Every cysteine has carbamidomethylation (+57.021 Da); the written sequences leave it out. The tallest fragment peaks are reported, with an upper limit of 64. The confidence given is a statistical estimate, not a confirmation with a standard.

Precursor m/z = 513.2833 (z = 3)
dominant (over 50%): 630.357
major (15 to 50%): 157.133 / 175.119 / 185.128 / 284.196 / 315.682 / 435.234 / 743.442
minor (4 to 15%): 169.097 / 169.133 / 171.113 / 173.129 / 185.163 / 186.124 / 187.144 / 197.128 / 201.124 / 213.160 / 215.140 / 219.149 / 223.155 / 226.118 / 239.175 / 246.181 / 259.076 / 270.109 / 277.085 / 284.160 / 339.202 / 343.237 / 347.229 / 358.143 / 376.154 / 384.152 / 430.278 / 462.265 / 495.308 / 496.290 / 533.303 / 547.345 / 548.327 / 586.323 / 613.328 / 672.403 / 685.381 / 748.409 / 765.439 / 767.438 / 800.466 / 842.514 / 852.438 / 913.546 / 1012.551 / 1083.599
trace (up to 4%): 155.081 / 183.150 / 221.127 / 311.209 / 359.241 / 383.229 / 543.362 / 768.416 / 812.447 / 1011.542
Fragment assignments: 175.119 -> y(1)+ +R, 359.241 -> y(3)+ +LA, 430.278 -> y(4)+ +A, 543.362 -> y(5)+ +I, 672.403 -> y(6)+ +E, 800.466 -> y(7)+ +Q, 586.323 -> y(11)++, 155.081 -> a(2)+, 226.118 -> a(3)+
Best candidate: [-17.0265]-QAAIDAGKQEIALAR
Est. probability: 90%
Also possible: none in contention
Mods: cyclisation to pyroglutamate on the N-terminus | Molecular formula: C66H112N20O22 | Calculated monoisotopic mass: 1536.8260 Da | Precursor mass error: +1.3 ppm | Backbone bonds with an ion: 7 of 14
Probably co-isolated: LAVLPASSLR, charge 2, m/z 513.82; its peaks: 185.128 -> b(2)+, 284.196 -> b(3)+, 462.265 -> y(4)+, 533.303 -> y(5)+, 630.357 -> y(6)+, 743.442 -> y(7)+, 842.514 -> y(8)+, 913.546 -> y(9)+

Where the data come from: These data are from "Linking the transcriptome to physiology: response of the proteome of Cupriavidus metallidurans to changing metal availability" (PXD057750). Species: Cupriavidus metallidurans CH34. Sample details: medium: Tris-buffered mineral salt medium with sodium gluconate. The protein sample was treated with trypsin for digestion. The measurements used Orbitrap Exploris 480 as the mass spectrometer and HCD for fragmentation.